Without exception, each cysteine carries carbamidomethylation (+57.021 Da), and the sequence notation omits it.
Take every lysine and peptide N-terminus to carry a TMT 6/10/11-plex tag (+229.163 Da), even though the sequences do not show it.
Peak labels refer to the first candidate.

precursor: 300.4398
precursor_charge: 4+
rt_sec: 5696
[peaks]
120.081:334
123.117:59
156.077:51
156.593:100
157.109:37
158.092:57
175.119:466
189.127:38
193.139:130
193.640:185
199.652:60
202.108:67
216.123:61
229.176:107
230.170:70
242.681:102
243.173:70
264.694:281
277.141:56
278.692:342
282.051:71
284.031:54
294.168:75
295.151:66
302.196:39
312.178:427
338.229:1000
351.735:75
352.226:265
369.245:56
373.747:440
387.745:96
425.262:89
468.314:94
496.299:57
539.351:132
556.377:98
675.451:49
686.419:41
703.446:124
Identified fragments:
120.081 → F immonium
156.593 → y2^2
157.109 → y1-18
158.092 → y1-17
175.119 → y1
193.640 → b1^2
230.170 → intact tag
243.173 → b2^2
278.692 → b3^2
294.168 → y2-18
295.151 → y2-17
312.178 → y2
352.226 → b4^2
387.745 → b5^2
425.262 → y3
468.314 → b2-17
496.299 → y4
539.351 → b3-17
556.377 → b3
675.451 → a4
686.419 → b4-17
703.446 → b4
Potential peptides:
- RVAFALHR, 0.99
Chemical formula: C52[13C]4H92N17[15N]O11
Calculated monoisotopic mass: 1197.7297 Da
Mass error: +0.3 ppm
Explained intensity: 54%
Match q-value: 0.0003
Source protein: WASH complex subunit 5 (WASHC5, Q12768)
Location: 717-724

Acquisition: Biological source: Homo sapiens. Conditions of this sample: material: lung tissue; clinical group: never-smoker lung adenocarcinoma without EGFR or ALK alteration; extract: tryptic peptides, high-pH reversed-phase fraction, global proteome; fraction: 14. Proteolytic enzyme: trypsin. MS instrument: Q Exactive | fragmentation: HCD.